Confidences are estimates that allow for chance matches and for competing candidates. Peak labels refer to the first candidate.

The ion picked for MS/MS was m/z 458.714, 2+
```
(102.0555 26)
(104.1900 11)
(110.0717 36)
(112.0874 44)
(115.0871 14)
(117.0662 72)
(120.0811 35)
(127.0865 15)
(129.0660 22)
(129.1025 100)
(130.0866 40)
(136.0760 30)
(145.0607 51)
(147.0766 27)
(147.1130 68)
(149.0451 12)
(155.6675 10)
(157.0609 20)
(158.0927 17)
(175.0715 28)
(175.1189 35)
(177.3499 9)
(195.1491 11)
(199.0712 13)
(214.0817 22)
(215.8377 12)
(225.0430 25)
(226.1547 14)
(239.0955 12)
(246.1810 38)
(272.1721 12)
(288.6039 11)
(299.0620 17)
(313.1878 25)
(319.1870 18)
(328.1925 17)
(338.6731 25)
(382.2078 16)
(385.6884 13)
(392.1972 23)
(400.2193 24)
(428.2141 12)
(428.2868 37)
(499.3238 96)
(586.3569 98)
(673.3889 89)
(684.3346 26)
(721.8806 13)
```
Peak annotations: y1 +K = 147.1130, y2 +V = 246.1810, y5 +EKT[+79.9663] = 684.3346, y1-H2O = 129.1025, y1-NH3 = 130.0866, y5-H3PO4 = 586.3569, E immonium = 102.0555
Proposed sequence: MTEKT[+79.9663]VK
Probability correct: 0.75
Lower-ranked matches: MT[+79.9663]EKTVK, 0.15; GSSS[+79.9663]ASIVK as its M+1 isotope, 0.05
Observed mass: 915.413 Da

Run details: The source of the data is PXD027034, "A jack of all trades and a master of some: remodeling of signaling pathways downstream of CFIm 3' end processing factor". The sample was sourced from Homo sapiens. Recorded for this sample: material: cultured cells (cell line). Tandem mass spectra were obtained on Q Exactive HF.